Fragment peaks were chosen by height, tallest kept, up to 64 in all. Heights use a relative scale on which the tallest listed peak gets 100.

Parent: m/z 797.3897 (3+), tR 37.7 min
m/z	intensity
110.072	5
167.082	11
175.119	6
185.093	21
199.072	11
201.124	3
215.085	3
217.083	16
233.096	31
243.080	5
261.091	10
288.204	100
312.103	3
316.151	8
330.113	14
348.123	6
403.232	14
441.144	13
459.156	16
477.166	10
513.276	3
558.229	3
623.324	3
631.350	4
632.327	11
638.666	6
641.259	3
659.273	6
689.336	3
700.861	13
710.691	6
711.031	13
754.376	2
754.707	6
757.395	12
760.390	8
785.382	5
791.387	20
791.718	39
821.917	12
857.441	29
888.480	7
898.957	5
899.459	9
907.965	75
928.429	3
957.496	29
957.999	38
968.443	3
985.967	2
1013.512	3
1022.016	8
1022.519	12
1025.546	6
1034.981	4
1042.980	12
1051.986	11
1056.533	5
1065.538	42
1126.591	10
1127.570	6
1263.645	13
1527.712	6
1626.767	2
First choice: EMSEVTAELHHTHKELDDLR
Estimated confidence: 99%
Formula: C100H160N30O36S; Monoisotopic mass: 2389.1332 Da; Explained intensity: 89%; Bond coverage: 18 of 19; Source protein: Centrosomal protein of 72 kDa (CEP72, Q9P209); Location: 498-517; Protein's organism: Homo sapiens; Residues whose order the peaks leave open: L16-D17
Peak labels: 288.204 [y_2], 907.965 [y_15^2+], 1065.538 [y_18^2+], 791.718 [precursor-NH3^3+], 957.999 [y_16^2+ iso1], 233.096 [a_2], 957.496 [y_16^2+], 857.441 [y_14^2+], 791.387 [precursor-H2O^3+], 217.083 [internal-SE], 459.156 [b_4-H2O], 330.113 [b_3-H2O], 403.232 [y_3], 711.031 [y_18^3+ iso1], 1263.645 [y_10], 700.861 [y_11^2+], 821.917 [y_13^2+], 1042.980 [b_18-H2O^2+], 757.395 [y_12^2+], 1022.519 [y_17^2+ iso1], 199.072 [internal-SE-H2O], 632.327 [y_10^2+], 1051.986 [b_18^2+], 1126.591 [y_9], 261.091 [b_2], 477.166 [b_4], 899.459 [y_15-NH3^2+], 1022.016 [y_17^2+], 760.390 [y_6], 316.151 [internal-SEV], 888.480 [y_7], 710.691 [y_18^3+], 659.273 [b_6-H2O], 175.119 [y_1], 1025.546 [y_8], 348.123 [b_3], 754.707 [y_19^3+ iso1], 898.957 [y_15-H2O^2+], 243.080 [b_2-H2O], 1056.533 [y_18-H2O^2+], 110.072 [imm H], 631.350 [y_5], 558.229 [b_5-H2O], 928.429 [b_16-NH3^2+], 201.124 [internal-VT], 513.276 [y_8^2+], 623.324 [y_10-H2O^2+], 1013.512 [y_17-NH3^2+], 754.376 [y_19^3+], 985.967 [b_17-NH3^2+]

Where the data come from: The sample was prepared from Homo sapiens. Protease: trypsin. Fragmentation was carried out by HCD.